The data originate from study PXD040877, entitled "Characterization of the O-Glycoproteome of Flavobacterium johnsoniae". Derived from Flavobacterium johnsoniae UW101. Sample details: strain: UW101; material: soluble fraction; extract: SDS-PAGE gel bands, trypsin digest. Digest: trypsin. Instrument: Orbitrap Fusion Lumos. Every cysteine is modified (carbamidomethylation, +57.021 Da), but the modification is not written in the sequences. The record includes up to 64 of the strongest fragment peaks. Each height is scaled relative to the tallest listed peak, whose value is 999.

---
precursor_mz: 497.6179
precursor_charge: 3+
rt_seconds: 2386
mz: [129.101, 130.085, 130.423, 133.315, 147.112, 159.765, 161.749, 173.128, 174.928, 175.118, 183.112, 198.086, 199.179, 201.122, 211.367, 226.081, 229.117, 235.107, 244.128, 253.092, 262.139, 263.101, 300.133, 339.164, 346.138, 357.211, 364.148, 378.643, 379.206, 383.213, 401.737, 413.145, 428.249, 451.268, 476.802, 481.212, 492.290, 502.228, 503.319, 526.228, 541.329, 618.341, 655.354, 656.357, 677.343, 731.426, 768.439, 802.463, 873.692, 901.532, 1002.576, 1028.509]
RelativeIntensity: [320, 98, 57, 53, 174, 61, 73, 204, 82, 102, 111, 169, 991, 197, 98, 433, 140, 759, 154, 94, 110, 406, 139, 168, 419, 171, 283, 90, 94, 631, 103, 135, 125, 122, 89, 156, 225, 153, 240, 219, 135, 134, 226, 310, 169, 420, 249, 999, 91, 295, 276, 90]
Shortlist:
* LIDFTVALDKLDK (prob. 0.99)
Modified residues: none; Theoretical neutral mass: 1489.8392 Da; Precursor error: -4.9 ppm; Share of listed intensity explained: 46%; Bond coverage: 8 of 12; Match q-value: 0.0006; Species: Flavobacterium johnsoniae; Residues whose order the peaks leave open: L1-F4, K10-L11
Fragment matches:
mz,ion
147.112,y1
262.139,y2
503.319,y4
618.341,y5
731.426,y6
802.463,y7
401.737,y7^2
901.532,y8
451.268,y8^2
1002.576,y9
129.101,y1-H2O
130.085,y1-NH3
244.128,y2-H2O
357.211,y3-H2O
199.179,a2
346.138,int. DFT-H2O
364.148,int. DFT
428.249,int. ALDK